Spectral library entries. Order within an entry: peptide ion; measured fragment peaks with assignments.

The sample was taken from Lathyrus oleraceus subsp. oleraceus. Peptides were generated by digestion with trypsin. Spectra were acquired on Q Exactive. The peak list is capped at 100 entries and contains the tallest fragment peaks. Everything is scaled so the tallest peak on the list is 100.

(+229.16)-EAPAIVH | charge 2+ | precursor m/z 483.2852
m/z:598.340, h:100, ion:b4
m/z:156.077, h:89, ion:y1
m/z:430.250, h:53, ion:b2
m/z:110.072, h:46, ion:H immonium
m/z:570.345, h:38, ion:a4
m/z:359.212, h:32, ion:b1
m/z:683.429, h:26, ion:a5
m/z:527.303, h:25, ion:b3
m/z:711.423, h:23, ion:b5
m/z:230.170, h:12, ion:whole tag
m/z:402.255, h:11, ion:a2
m/z:331.218, h:11, ion:a1
m/z:255.145, h:9, ion:y2
m/z:251.248, h:8
m/z:255.261, h:6
m/z:237.134, h:6, ion:y2-H2O
m/z:253.242, h:5
m/z:257.255, h:4
m/z:257.268, h:4
m/z:261.269, h:4
m/z:255.249, h:4
m/z:169.097, h:4, ion:int. AP
m/z:563.354, h:2
m/z:166.061, h:2
m/z:810.490, h:2, ion:b6
m/z:325.223, h:2
m/z:597.335, h:1
m/z:209.140, h:1
m/z:240.134, h:1, ion:int. APA
m/z:220.108, h:1
m/z:186.153, h:1
m/z:141.102, h:1, ion:int. AP-CO
Certainty: 98%